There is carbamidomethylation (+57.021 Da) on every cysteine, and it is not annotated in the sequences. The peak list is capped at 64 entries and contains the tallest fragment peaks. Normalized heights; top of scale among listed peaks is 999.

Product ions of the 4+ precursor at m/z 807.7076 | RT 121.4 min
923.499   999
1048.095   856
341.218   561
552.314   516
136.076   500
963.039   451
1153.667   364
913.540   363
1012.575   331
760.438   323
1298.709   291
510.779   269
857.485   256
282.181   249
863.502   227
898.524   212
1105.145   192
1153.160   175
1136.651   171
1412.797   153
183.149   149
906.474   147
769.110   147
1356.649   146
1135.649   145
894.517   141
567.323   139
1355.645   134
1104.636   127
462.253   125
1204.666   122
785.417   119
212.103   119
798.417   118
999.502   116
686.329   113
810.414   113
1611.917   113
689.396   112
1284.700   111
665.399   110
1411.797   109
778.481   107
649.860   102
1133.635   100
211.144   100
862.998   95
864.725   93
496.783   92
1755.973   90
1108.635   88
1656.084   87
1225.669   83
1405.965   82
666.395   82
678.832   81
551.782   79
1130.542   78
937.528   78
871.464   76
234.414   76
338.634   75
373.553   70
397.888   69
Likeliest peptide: YNGKLIAYPIAVEALSLIYNKDLLPNPPK (very strong, 99%)
Modified residues: none | Monoisotopic mass: 3226.8006 Da | Precursor mass error: +0.2 ppm | Explained intensity: 73% | Bond coverage: 17 of 28 | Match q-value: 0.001 | Protein's organism: Escherichia coli | Order not fixed by the main ion series: Y1-I6, S16-L17, N20-D22, P25-N26, P27-K29
Annotation:
923.499   999 "b8"
1048.095   856 "y19++"
341.218   561 "y3"
552.314   516 "y5"
136.076   500 "imm Y"
963.039   451 "y17++"
1153.667   364 "y21++ isotope"
913.540   363 "unassigned"
1012.575   331 "y18++"
760.438   323 "b7"
1298.709   291 "y11"
510.779   269 "b9++"
857.485   256 "unassigned"
282.181   249 "internal PIA"
863.502   227 "unassigned"
898.524   212 "y16++"
1105.145   192 "y20++ isotope"
1153.160   175 "y21++"
1136.651   171 "y10 isotope"
1412.797   153 "y12 isotope"
183.149   149 "internal PI-CO"
906.474   147 "b8-NH3"
769.110   147 "y21+++"
1356.649   146 "unassigned"
1135.649   145 "y10"
894.517   141 "unassigned"
567.323   139 "b10++"
1355.645   134 "unassigned"
1104.636   127 "y20++"
462.253   125 "b8++"
1204.666   122 "b11"
785.417   119 "unassigned"
212.103   119 "internal PN"
798.417   118 "unassigned"
999.502   116 "unassigned"
686.329   113 "unassigned"
810.414   113 "unassigned"
1611.917   113 "y14"
689.396   112 "b6"
1284.700   111 "unassigned"
665.399   110 "y6"
1411.797   109 "y12"
778.481   107 "y7"
649.860   102 "y11++"
1133.635   100 "b10"
211.144   100 "internal PI"
862.998   95 "y15++"
864.725   93 "unassigned"
496.783   92 "unassigned"
1755.973   90 "unassigned"
1108.635   88 "unassigned"
1656.084   87 "unassigned"
1225.669   83 "b22++"
1405.965   82 "unassigned"
666.395   82 "unassigned"
678.832   81 "unassigned"
551.782   79 "unassigned"
1130.542   78 "unassigned"
937.528   78 "unassigned"
871.464   76 "unassigned"
234.414   76 "unassigned"
338.634   75 "unassigned"
373.553   70 "unassigned"
397.888   69 "unassigned"

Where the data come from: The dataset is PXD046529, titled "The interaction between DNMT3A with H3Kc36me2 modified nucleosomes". Species of origin: Homo sapiens. Experimental condition: material: recombinant DNMT3A1 (1-427) in complex with H3Kc36me2 nucleosomes; treatment: EDC/sulfo-NHS cross-linking; extract: gel bands above DNMT3A1 1-427, tryptic digest. Proteolysis was carried out with trypsin. Instrument | Orbitrap Fusion Lumos.